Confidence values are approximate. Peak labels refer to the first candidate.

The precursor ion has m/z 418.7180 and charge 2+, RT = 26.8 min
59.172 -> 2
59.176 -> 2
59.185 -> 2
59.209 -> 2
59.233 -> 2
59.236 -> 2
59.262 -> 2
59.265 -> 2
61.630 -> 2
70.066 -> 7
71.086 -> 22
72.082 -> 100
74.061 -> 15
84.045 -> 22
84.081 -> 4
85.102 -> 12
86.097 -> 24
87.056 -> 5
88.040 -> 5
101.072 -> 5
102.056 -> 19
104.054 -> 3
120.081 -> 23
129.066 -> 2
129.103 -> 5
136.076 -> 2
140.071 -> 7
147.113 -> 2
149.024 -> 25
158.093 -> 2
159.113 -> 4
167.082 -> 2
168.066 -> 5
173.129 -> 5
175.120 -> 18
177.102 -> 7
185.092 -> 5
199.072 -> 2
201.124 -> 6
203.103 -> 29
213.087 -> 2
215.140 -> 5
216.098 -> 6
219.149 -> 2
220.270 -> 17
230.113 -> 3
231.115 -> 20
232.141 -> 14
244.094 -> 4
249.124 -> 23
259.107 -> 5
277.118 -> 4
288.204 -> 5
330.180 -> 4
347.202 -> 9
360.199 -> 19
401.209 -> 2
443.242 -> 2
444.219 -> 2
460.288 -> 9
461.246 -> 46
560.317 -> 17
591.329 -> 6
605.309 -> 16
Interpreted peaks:
immonium V: 72.08
immonium T: 74.06
immonium E-H2O: 84.05
immonium Q: 101.07
a1: 102.06
immonium F: 120.08
y1-NH3: 158.09
int VT-CO: 173.13
y1: 175.12
int VT: 201.12
int TQ: 230.11
y2: 232.14
a2: 249.12
b2-H2O: 259.11
b2: 277.12
y3: 360.20
y4-H2O: 443.24
y4-NH3: 444.22
y4: 461.25
y5: 560.32
Sequence: EFVTQGR [0.99]
Mods: none | Chemical formula: C36H57N11O12 | Theoretical neutral mass: 835.4188 Da | Matched intensity: 53% | Bonds covered: 5 of 6 | Specificity: one end was not made by the enzyme

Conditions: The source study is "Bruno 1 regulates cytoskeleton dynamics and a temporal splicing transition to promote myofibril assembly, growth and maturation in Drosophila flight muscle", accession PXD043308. The sample analysed here came from Drosophila melanogaster. Recorded for this sample: material: flight muscle. enzyme=trypsin. The instrument in this experiment was Q Exactive HF; ions were fragmented by HCD.